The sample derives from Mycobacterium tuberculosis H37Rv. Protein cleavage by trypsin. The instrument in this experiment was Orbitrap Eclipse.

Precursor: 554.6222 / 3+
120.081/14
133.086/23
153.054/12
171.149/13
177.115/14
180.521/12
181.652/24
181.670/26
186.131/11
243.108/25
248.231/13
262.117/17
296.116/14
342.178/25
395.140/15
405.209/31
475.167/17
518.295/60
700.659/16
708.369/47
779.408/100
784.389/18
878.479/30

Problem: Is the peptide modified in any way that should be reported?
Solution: Yes; oxidation to kynurenine on W10.

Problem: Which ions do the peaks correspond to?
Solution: {"y3 +TER": 405.209, "y4 +L": 518.295, "y5 +W[Trp->Kynurenin]": 708.369, "y6 +A": 779.408, "y7 +V": 878.479, "b2 +NQ": 243.108, "b3 +V": 342.178, "b7": 784.389}

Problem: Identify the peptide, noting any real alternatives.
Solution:
* NQVLDDVVAW[Trp->Kynurenin]LTER, highly likely

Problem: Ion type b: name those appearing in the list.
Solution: b2, b3 and b7.

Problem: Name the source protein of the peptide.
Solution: Monoacylglycerol lipase (Rv0183, O07427), residues 265 to 278.

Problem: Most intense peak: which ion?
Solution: The ion y6 accounts for m/z 779.408: the last 6 residues (AWLTER), charge 1+.